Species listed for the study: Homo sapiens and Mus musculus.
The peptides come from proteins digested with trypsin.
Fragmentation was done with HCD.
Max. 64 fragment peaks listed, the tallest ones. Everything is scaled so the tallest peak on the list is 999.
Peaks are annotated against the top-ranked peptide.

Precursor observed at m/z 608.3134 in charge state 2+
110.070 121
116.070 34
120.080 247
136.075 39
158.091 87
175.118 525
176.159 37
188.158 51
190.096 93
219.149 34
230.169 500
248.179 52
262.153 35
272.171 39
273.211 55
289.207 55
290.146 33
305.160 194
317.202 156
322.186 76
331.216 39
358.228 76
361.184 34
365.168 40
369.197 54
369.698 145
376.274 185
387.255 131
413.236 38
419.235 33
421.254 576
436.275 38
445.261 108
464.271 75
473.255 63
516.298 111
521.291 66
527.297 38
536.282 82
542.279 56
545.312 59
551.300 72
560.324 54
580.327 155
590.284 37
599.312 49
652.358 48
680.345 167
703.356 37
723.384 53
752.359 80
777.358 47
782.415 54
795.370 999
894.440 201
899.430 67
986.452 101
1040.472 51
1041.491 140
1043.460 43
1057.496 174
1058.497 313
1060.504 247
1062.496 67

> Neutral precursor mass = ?
That works out to 1214.612 Da: (m/z − 1.00728) × 2.

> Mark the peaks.
120.080 → immonium F
158.091 → y1-NH3
175.118 → y1
230.169 → cleaved tag
289.207 → a1
305.160 → y2-NH3
317.202 → b1
322.186 → y2
421.254 → y3
436.275 → a2
464.271 → b2
536.282 → y4
551.300 → b3
599.312 → precursor-H2O 2+
680.345 → b4
752.359 → y6
777.358 → b5-H2O
795.370 → b5
894.440 → b6
899.430 → y7
1041.491 → b7

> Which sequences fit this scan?
1. [TMT6plex]-SFSEDVFR (firm, 99%)

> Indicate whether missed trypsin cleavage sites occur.
Zero.

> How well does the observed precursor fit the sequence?
Theory gives m/z 608.3140; the error is then -1.0 ppm.

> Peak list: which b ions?
b1, b2, b3, b4, b5, b6 and b7.

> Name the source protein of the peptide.
A kinase anchor protein 11 (Akap11, E9Q777, Mus musculus), residues 21 to 28.